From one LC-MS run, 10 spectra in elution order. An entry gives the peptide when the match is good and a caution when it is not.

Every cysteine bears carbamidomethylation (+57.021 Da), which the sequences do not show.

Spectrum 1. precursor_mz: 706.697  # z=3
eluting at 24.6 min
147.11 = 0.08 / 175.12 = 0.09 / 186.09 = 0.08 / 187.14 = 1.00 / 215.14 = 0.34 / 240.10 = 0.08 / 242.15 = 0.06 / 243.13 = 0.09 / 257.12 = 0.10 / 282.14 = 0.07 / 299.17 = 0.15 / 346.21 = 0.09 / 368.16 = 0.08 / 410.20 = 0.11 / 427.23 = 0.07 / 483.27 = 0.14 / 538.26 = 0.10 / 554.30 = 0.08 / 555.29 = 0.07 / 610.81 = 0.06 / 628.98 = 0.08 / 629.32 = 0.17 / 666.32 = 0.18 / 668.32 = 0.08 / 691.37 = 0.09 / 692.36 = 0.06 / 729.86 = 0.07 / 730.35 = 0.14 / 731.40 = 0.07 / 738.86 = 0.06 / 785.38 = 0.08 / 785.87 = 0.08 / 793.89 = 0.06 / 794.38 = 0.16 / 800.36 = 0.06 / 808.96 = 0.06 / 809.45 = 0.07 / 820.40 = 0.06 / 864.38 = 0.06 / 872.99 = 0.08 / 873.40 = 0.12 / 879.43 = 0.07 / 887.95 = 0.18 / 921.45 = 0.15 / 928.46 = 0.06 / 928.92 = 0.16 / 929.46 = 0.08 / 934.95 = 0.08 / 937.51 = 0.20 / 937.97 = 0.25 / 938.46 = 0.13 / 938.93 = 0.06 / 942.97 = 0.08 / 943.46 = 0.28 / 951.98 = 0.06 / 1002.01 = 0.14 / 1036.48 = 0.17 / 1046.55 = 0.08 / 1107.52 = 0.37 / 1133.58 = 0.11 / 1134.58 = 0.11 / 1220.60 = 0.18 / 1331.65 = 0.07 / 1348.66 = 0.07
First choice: TIQGLQQQIADTEHAHAQK as its M+1 isotope
Certainty: high
Matched intensity: 61%
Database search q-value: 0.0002
Stretches of unproven order: T1-I2, G4-Q6, A17-Q18
Peak assignments:
- 147.11: y1
- 186.09: int. QG
- 187.14: a2
- 215.14: b2
- 242.15: int. IQ
- 257.12: int. QQ
- 299.17: int. IQG
- 346.21: y3
- 368.16: int. TEH
- 427.23: int. QGLQ
- 483.27: y4
- 554.30: y5
- 610.81: y11^2
- 666.32: y12-NH3^2
- 691.37: y6
- 729.86: y13-H2O^2
- 730.35: y13-NH3^2
- 738.86: y13^2
- 793.89: y14-H2O^2
- 794.38: y14-NH3^2
- 820.40: y7
- 879.43: y16-NH3^2
- 887.95: y16^2
- 921.45: y8
- 942.97: y17-H2O^2
- 943.46: y17-NH3^2
- 951.98: y17^2
- 1036.48: y9
- 1107.52: y10
- 1220.60: y11
- 1331.65: y12-NH3
- 1348.66: y12

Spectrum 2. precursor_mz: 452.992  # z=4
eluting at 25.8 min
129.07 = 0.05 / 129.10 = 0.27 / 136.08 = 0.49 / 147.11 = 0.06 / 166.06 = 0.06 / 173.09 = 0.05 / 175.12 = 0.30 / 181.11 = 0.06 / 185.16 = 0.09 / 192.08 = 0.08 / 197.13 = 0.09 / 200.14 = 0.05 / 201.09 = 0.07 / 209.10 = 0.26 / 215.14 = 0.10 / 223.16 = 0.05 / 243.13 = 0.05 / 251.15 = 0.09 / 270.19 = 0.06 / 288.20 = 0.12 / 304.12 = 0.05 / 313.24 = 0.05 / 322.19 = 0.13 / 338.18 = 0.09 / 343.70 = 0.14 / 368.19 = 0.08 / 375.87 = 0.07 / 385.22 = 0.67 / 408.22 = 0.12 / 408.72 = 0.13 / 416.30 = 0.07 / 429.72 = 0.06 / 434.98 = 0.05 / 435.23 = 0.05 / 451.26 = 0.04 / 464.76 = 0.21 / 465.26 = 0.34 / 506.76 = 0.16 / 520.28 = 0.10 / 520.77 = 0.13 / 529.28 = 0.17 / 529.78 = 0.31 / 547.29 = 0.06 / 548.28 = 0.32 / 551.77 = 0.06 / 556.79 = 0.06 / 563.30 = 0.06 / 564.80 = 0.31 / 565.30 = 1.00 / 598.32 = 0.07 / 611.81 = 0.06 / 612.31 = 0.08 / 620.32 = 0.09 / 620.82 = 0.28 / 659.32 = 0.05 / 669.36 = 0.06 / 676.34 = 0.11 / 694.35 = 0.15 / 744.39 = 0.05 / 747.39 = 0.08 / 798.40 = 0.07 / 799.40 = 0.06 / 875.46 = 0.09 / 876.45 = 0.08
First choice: AHIVFDLHQESDKLR as its M+1 isotope
Certainty: high
Matched intensity: 25%
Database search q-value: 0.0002
Stretches of unproven order: Q9-D12
Peak assignments:
- 175.12: y1
- 181.11: a2
- 200.14: y3-NH3^2
- 209.10: b2
- 270.19: y2-H2O
- 288.20: y2
- 322.19: b3
- 338.18: y8^3
- 375.87: y9^3
- 416.30: y3
- 429.72: y7-NH3^2
- 434.98: y14^4
- 435.23: y14^4 13C
- 506.76: y8^2
- 563.30: y9^2
- 611.81: y10-H2O^2
- 612.31: y10-NH3^2
- 620.82: y10^2
- 694.35: y11^2
- 875.46: y7

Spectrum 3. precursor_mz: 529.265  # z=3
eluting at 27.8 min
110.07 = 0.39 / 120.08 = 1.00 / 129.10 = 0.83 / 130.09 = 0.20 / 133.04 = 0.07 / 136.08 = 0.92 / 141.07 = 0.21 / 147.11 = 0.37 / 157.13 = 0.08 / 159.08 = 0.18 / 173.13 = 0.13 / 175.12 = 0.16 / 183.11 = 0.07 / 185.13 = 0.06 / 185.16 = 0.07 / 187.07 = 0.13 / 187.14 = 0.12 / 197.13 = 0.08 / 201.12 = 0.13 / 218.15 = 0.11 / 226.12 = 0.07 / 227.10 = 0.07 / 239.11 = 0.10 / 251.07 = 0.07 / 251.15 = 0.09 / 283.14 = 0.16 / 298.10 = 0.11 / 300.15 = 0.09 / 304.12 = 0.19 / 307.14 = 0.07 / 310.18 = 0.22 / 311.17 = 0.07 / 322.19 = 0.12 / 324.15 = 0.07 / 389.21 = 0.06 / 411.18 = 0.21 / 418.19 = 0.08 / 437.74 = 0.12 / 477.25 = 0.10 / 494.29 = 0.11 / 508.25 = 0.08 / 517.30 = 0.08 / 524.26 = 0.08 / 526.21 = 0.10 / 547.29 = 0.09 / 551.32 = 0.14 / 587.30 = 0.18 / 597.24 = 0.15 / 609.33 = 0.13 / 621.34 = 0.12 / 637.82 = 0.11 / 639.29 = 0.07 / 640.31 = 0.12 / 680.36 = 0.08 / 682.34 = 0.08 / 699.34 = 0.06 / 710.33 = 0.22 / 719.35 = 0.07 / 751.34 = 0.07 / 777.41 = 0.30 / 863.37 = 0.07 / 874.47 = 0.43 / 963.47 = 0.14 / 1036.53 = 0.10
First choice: FYTHDQALDAIYK as its M+1 isotope
Certainty: high
Matched intensity: 47%
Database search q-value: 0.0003
Stretches of unproven order: D5-A7, A10-I11
Peak assignments:
- 110.07: immonium H
- 120.08: immonium F
- 129.10: y1-H2O
- 130.09: y1-NH3
- 136.08: immonium Y
- 147.11: y1
- 283.14: a2
- 300.15: int. ALD
- 310.18: y2
- 494.29: y4
- 587.30: y10^2
- 609.33: y5
- 637.82: y11^2
- 719.35: y12^2
- 863.37: b7
- 1036.53: y9

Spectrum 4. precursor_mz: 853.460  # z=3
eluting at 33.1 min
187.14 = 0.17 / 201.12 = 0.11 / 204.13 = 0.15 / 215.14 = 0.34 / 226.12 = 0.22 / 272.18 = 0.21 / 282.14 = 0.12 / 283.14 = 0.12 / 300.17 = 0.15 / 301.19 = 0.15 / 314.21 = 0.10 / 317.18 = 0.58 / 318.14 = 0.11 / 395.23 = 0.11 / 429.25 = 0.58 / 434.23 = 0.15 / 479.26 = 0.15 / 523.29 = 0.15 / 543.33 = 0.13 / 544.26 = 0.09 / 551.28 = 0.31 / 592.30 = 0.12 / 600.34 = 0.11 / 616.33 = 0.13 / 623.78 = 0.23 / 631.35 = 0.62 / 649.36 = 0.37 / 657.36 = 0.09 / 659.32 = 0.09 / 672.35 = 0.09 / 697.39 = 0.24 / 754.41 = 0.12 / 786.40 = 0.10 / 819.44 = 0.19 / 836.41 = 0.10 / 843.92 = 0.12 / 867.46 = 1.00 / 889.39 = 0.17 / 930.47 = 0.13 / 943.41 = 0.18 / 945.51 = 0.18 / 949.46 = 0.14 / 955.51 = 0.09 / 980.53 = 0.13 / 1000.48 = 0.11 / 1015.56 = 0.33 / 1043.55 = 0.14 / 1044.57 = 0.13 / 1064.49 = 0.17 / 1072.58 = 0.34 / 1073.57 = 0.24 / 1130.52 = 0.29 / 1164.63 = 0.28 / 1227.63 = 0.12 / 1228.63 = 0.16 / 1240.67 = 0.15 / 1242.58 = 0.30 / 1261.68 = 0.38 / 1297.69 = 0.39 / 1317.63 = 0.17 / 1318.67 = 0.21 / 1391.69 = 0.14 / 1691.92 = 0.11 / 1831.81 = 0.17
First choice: GPAGPVGLP[+15.9949]GPVGPAGPP[+15.9949]ALP[+15.9949]GPP[+15.9949]GIP[+15.9949]GK
Certainty: medium
Peak assignments:
- 204.13: y2
- 226.12: b3
- 282.14: int. PP[+15.9949]A
- 283.14: b4
- 317.18: y3
- 395.23: int. PP[+15.9949]AL
- 434.23: y9^2
- 479.26: b6
- 551.28: int. P[+15.9949]GPP[+15.9949]GI
- 600.34: y6
- 631.35: y13^2
- 649.36: b8
- 697.39: y7
- 754.41: y8
- 819.44: b10
- 867.46: y9
- 955.51: y21^2
- 980.53: y10
- 1015.56: b12
- 1072.58: b13
- 1164.63: y12
- 1240.67: b15
- 1261.68: y13
- 1297.69: b16
- 1691.92: b20

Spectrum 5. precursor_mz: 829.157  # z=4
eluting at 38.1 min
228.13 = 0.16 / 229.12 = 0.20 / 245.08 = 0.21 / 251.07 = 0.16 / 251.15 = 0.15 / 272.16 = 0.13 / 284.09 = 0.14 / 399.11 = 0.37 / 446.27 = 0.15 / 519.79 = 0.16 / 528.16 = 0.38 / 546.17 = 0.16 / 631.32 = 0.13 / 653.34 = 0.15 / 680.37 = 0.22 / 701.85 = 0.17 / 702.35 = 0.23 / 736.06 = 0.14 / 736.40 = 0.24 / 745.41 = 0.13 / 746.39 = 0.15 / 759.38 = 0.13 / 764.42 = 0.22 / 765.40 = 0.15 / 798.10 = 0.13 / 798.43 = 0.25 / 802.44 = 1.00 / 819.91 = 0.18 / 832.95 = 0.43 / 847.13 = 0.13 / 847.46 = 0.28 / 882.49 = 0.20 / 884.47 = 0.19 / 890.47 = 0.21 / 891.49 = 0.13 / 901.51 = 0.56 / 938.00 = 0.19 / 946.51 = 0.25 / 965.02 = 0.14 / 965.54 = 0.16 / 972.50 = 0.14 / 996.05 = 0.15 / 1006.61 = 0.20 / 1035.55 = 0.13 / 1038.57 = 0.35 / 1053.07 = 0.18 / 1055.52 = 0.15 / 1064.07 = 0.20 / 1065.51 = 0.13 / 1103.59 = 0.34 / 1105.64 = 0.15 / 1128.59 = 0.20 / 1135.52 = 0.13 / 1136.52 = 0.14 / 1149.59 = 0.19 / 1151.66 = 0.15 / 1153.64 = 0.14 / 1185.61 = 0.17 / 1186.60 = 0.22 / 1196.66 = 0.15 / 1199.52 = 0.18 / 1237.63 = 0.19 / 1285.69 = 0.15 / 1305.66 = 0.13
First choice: EGDDEVEFSVTNVQVHGGYVLHVGAVEGTLR as its M+1 isotope
Certainty: high
Matched intensity: 55%
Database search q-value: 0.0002
Stretches of unproven order: E1-E5, V6-E7, S9-V10, G17-V20, G24-E27, G28-R31
Peak assignments:
- 228.13: int. VQ
- 229.12: int. EV
- 245.08: int. DE
- 251.15: int. LH
- 272.16: int. GTL
- 284.09: b3-H2O
- 399.11: b4-H2O
- 446.27: y4
- 519.79: y10^2
- 528.16: b5-H2O
- 546.17: b5
- 736.06: y21^3
- 736.40: y21^3 13C
- 764.42: y15^2
- 798.10: y23^3
- 798.43: y23^3 13C
- 802.44: y8
- 832.95: y16^2
- 847.13: y24^3
- 882.49: y17^2
- 901.51: y9
- 938.00: y18-NH3^2
- 946.51: y18^2
- 996.05: y19^2
- 1038.57: y10
- 1053.07: y20^2
- 1103.59: y21^2
- 1151.66: y11
- 1196.66: y23^2

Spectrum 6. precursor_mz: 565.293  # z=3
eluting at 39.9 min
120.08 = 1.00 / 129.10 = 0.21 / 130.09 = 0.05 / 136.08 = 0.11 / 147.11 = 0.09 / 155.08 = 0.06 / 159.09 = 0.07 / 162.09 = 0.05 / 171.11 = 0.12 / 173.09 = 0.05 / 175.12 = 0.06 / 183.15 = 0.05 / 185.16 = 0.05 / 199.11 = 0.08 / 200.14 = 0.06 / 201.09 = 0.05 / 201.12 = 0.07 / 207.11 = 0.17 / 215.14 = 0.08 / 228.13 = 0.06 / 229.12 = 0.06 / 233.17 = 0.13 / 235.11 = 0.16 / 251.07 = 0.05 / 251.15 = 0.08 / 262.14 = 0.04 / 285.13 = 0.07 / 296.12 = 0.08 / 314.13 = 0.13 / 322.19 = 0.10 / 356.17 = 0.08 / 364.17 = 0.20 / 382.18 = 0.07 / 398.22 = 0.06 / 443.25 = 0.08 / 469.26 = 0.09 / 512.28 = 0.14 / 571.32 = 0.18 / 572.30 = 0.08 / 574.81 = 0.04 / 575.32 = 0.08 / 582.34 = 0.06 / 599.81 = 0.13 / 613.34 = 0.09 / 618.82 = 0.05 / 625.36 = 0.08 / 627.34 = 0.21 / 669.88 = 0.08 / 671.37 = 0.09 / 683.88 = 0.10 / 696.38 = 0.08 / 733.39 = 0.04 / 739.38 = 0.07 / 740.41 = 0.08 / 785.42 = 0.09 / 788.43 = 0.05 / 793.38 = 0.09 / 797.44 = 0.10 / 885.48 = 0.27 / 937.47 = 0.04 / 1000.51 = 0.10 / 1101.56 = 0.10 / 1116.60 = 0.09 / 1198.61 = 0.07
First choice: FSFIPTDPYIHLDK as its M+1 isotope
Certainty: high
Matched intensity: 57%
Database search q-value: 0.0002
Stretches of unproven order: F1-S2, H11-L12
Peak assignments:
- 120.08: immonium F
- 129.10: y1-H2O
- 130.09: y1-NH3
- 136.08: immonium Y
- 147.11: y1
- 171.11: int. PT-CO
- 199.11: int. PT
- 201.12: int. LD-CO
- 207.11: a2
- 229.12: int. LD
- 235.11: b2
- 251.15: int. IH
- 262.14: y2
- 296.12: int. PTD-H2O
- 314.13: int. PTD
- 364.17: b3-H2O
- 382.18: b3
- 443.25: y7^2
- 512.28: y4
- 599.81: y10^2
- 625.36: y5
- 739.38: int. PYIHLD
- 788.43: y6
- 885.48: y7
- 1000.51: y8
- 1101.56: y9
- 1198.61: y10

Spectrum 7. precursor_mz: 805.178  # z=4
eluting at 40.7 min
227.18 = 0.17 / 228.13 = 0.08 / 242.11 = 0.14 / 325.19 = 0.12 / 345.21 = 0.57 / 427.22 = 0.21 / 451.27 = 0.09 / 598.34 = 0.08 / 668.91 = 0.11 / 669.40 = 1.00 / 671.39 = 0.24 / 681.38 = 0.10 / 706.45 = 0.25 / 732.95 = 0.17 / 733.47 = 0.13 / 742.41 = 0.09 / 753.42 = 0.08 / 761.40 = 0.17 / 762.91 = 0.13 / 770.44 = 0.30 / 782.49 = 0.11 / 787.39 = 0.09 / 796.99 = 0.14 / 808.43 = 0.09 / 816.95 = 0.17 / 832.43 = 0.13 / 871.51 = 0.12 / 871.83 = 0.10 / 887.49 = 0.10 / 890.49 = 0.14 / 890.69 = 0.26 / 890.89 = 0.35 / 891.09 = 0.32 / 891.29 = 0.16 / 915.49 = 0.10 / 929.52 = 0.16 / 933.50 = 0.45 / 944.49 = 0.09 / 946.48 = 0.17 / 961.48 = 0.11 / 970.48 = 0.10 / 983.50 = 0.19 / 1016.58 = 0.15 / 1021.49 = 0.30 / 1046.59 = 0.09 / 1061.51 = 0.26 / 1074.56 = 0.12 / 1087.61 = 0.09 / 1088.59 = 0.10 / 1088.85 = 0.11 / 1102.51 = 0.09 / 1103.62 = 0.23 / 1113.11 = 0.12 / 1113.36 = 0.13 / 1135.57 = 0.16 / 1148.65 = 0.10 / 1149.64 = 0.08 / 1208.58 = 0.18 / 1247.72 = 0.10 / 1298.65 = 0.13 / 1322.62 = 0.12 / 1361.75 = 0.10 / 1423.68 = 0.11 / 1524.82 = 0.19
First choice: IISQLSVQHAAVNYPLTDYGLYTPNLPTK as its M+1 isotope
Certainty: fairly high
Matched intensity: 37%
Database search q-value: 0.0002
Stretches of unproven order: S3-A11, P15-Y19, P24-L26, P27-K29
Peak assignments:
- 227.18: b2
- 325.19: int. PNL
- 345.21: y3
- 427.22: int. PLTD
- 669.40: y6
- 681.38: b13^2
- 753.42: y7-NH3
- 762.91: b14^2
- 770.44: y7
- 915.49: y8-H2O
- 933.50: y8
- 1046.59: y9
- 1103.62: y10
- 1148.65: b11
- 1247.72: b12
- 1361.75: b13
- 1524.82: b14

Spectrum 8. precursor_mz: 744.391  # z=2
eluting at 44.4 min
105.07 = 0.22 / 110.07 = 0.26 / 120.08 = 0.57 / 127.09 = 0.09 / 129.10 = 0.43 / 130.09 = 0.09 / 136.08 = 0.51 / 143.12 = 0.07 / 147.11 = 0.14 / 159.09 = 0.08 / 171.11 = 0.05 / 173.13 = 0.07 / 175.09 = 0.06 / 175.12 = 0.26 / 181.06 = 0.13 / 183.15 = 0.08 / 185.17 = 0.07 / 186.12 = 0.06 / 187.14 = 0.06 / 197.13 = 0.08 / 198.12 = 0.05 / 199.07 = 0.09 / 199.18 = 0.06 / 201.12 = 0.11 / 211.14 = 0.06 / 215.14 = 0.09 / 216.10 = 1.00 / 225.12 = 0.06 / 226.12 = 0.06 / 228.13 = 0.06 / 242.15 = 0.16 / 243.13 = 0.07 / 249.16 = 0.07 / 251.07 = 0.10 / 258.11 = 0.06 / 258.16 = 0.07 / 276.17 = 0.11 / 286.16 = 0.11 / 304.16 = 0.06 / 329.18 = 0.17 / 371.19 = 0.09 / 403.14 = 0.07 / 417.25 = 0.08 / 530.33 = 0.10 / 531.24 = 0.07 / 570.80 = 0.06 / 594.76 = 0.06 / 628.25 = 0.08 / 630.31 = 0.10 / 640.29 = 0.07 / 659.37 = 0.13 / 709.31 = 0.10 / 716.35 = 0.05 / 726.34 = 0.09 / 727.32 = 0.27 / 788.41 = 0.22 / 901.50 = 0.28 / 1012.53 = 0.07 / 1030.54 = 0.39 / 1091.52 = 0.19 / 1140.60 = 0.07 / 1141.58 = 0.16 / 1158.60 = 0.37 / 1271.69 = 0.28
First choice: SQIQELEELLER as its M+1 isotope
Certainty: high
Matched intensity: 45%
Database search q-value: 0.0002
Stretches of unproven order: S1-Q2
Peak assignments:
- 175.12: y1
- 199.07: b2-NH3
- 216.10: b2
- 242.15: int. QI
- 258.11: int. QE
- 286.16: y2-H2O
- 304.16: y2
- 329.18: b3
- 371.19: int. IQE
- 417.25: y3
- 530.33: y4
- 570.80: y9-H2O^2
- 659.37: y5
- 788.41: y6
- 901.50: y7
- 1012.53: y8-H2O
- 1030.54: y8
- 1140.60: y9-H2O
- 1141.58: y9-NH3
- 1158.60: y9
- 1271.69: y10

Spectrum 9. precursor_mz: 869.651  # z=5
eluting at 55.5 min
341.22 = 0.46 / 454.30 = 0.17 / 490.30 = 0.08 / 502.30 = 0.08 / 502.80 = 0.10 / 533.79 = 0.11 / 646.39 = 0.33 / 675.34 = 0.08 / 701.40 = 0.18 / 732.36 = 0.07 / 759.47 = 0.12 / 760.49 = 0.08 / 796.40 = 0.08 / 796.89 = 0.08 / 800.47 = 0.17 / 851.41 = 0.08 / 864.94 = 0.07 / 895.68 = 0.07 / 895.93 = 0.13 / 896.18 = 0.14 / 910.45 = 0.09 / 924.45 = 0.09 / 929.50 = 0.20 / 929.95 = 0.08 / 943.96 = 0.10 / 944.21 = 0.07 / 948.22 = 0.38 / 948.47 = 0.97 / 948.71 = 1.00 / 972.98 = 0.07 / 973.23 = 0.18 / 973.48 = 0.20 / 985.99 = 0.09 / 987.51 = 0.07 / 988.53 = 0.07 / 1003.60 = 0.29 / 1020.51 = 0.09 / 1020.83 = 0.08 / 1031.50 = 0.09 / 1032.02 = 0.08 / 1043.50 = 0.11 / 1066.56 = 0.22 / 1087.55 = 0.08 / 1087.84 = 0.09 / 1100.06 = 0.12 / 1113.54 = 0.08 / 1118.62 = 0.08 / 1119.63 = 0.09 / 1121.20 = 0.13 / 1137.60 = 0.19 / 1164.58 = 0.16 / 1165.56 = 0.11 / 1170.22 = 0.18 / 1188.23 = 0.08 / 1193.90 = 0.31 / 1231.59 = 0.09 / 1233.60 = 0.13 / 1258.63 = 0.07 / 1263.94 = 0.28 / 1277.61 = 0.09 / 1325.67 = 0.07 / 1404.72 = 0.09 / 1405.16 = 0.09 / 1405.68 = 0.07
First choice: NILLVPIAFTSDHIETLHELDIEYAEEVAHEVGIENIR as its M+2 isotope
Certainty: fairly high
Matched intensity: 32%
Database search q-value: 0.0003
Stretches of unproven order: N1-L3, T10-H18, I22-E23, Y24-V28, G33-R38
Peak assignments:
- 341.22: b3
- 454.30: b4
- 533.79: y9^2
- 701.40: y6
- 800.47: y7
- 864.94: y15^2
- 929.50: y8
- 985.99: y17^2
- 1043.50: y18^2
- 1066.56: y9
- 1100.06: y19^2
- 1121.20: y29^3
- 1137.60: y10
- 1164.58: y20^2
- 1170.22: y30^3
- 1193.90: y31^3
- 1231.59: y32^3
- 1263.94: y33^3

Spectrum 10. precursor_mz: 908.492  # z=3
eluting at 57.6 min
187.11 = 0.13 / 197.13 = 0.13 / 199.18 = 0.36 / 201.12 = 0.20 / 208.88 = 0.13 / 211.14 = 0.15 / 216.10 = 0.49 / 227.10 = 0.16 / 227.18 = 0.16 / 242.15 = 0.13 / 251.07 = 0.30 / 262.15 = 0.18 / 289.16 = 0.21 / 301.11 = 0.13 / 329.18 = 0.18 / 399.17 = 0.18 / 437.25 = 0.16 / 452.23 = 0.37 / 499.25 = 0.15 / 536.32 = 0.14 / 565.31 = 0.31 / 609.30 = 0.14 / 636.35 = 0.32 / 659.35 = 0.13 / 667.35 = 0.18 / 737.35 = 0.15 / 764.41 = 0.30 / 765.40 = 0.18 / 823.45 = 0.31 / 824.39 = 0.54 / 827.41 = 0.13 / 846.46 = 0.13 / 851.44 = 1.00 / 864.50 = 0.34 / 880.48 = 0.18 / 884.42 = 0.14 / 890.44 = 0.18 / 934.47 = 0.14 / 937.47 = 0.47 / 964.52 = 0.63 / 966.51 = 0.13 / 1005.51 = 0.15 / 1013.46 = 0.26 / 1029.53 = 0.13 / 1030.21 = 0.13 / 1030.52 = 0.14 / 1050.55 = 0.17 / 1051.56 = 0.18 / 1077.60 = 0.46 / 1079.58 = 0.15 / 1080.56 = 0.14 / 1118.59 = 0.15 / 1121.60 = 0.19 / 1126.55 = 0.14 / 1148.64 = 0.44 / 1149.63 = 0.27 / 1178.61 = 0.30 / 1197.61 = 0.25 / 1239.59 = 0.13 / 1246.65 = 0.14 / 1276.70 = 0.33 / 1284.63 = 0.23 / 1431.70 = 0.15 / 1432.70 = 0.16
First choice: TNLPPNKVPWDALQALLSQAIYGGR as its M+1 isotope
Certainty: fairly high
Matched intensity: 51%
Stretches of unproven order: T1-N2, P4-V8, P9-A12, G23-R25
Peak assignments:
- 197.13: int. VP
- 199.18: int. LL-CO
- 201.12: int. LS
- 211.14: int. LP
- 216.10: b2
- 227.18: int. LL
- 242.15: int. LQ
- 289.16: y3
- 329.18: b3
- 399.17: int. PWD
- 437.25: int. PPNK
- 452.23: y4
- 536.32: int. PPNKV
- 565.31: y5
- 636.35: y6
- 667.35: b12^2
- 764.41: y7
- 823.45: b15^2
- 851.44: y8
- 864.50: b8
- 964.52: y9
- 1077.60: y10
- 1079.58: b20^2
- 1148.64: y11
- 1276.70: y12

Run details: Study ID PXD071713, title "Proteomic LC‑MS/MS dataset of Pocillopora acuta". The sample derives from Pocillopora acuta. Recorded for this sample: material: whole larvae (pool of 10); time: planula larva. Protease for the digest: trypsin. Spectra were acquired by HCD fragmentation; the instrument was Q Exactive HF.